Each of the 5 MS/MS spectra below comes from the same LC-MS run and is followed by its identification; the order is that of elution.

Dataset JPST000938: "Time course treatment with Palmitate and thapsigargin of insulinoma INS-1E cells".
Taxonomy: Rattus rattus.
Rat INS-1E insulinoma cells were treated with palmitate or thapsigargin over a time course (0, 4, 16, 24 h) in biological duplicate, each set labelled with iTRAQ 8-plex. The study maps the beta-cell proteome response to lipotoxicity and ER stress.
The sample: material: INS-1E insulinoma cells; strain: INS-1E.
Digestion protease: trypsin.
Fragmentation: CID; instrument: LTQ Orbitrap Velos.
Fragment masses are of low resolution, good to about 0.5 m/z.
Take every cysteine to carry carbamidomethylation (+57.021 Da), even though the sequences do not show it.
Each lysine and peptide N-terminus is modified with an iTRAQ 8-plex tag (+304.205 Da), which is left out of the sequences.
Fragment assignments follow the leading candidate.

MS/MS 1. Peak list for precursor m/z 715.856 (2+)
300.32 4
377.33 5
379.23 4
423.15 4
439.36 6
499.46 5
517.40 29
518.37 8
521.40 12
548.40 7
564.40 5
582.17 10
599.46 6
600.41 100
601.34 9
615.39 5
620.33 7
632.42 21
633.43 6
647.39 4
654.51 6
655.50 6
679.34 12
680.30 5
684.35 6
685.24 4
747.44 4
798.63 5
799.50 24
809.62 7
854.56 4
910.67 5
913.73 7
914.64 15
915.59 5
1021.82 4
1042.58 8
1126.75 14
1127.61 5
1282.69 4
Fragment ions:
y4 517.40
y5 632.42
y6 747.44
y7 910.67
b2 521.40
b3 684.35
b4 799.50
b5 914.64
b6 1042.58
y4-H2O 499.46
y5-NH3 615.39
y4 M+1 518.37
y5 M+1 633.43
b5 M+1 915.59
Sequence: SEYN[+0.9840]DQLTR
Confidence in the match: secure, 99%
Lower-ranked matches: none
Theoretical neutral mass: 1429.6992 Da
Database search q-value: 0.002

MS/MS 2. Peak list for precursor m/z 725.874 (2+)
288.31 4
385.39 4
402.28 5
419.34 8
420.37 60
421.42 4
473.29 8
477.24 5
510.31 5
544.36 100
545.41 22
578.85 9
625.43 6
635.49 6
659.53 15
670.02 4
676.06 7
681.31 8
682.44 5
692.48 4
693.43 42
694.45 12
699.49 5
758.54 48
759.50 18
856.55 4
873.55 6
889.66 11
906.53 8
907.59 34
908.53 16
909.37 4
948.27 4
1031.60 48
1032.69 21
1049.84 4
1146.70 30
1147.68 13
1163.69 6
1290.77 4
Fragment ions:
y2 288.31
y3 402.28
y4 473.29
y5 544.36
y6 659.53
y7 758.54
y8 873.55
y10 1031.60
b1 420.37
b2 477.24
b4 693.43
b6 907.59
b9 1163.69
y3-NH3 385.39
y8-NH3 856.55
b6-H2O 889.66
b9-NH3 1146.70
b1 M+1 421.42
y5 M+1 545.41
b4 M+1 694.45
y7 M+1 759.50
b6 M+1 908.53
y10 M+1 1032.69
b9-NH3 M+1 1147.68
Sequence: N[+0.9840]GTDVDAANLR
Confidence in the match: secure, 98%
Lower-ranked matches: none
Theoretical neutral mass: 1449.7366 Da
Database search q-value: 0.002

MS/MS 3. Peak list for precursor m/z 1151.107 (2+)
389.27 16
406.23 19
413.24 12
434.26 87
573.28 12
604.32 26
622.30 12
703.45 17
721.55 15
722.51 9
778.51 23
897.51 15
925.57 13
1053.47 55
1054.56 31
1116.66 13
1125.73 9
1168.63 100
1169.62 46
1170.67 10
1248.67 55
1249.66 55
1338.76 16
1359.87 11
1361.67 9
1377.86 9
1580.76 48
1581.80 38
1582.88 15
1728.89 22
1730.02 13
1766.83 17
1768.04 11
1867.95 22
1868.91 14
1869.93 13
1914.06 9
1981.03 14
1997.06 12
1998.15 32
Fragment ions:
y3 389.27
y5 573.28
y11 1248.67
y14 1580.76
y16 1766.83
y17 1867.95
b1 434.26
b3 622.30
b4 721.55
b5 778.51
b6 925.57
b7 1053.47
b8 1168.63
b10 1338.76
b13 1728.89
y10-NH3 1116.66
b3-H2O 604.32
b4-H2O 703.45
a1 406.23
a6 897.51
b4 M+1 722.51
b7 M+1 1054.56
b8 M+1 1169.62
y14 M+1 1581.80
b13 M+1 1730.02
y17 M+1 1868.91
Sequence: ETSVGFQN[+0.9840]GLNYIAIDVR
Confidence in the match: secure, 98%
Lower-ranked matches: none
Theoretical neutral mass: 2300.1955 Da
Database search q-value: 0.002

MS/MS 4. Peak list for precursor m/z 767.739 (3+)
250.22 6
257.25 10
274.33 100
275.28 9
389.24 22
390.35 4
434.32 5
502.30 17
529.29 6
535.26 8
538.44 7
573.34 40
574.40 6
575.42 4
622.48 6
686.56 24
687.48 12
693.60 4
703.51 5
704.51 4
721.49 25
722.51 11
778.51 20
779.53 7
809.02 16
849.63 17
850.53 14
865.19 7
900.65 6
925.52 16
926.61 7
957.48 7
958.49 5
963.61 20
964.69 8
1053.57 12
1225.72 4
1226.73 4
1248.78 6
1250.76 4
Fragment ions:
y2 274.33
y3 389.24
y4 502.30
y5 573.34
y6 686.56
y7 849.63
y8 963.61
y11 1248.78
b1 434.32
b2 535.26
b3 622.48
b4 721.49
b5 778.51
b6 925.52
b7 1053.57
b9 1225.72
b13 2+ 865.19
b14 2+ 900.65
y2-NH3 257.25
b4-H2O 703.51
y3 M+1 390.35
y5 M+1 574.40
y6 M+1 687.48
b4 M+1 722.51
b5 M+1 779.53
b6 M+1 926.61
y8 M+1 964.69
Sequence: ETSVGFQN[+0.9840]GLNYIAIDVR
Confidence in the match: probable, 85%
Lower-ranked matches: ETSVGFQNGLN[+0.9840]YIAIDVR [outside chance, 5%]
The doubt is over which residue is modified.
Theoretical neutral mass: 2300.1955 Da
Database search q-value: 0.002

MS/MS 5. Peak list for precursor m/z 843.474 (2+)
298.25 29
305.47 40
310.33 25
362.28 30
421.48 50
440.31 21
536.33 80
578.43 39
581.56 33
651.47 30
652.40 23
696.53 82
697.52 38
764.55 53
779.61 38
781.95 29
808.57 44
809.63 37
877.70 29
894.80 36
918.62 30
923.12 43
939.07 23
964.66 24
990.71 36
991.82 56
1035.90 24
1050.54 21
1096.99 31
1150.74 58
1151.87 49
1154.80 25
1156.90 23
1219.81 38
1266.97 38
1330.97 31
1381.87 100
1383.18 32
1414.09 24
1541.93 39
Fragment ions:
y3 421.48
y4 536.33
y5 651.47
y6 764.55
y7 877.70
y8 990.71
b2 581.56
b3 696.53
b6 1035.90
b7 1150.74
a1 440.31
b3 M+1 697.52
b7 M+1 1151.87
Sequence: YLDLILN[+0.9840]DFVR
Confidence in the match: secure, 99%
Lower-ranked matches: none
Theoretical neutral mass: 1684.9343 Da
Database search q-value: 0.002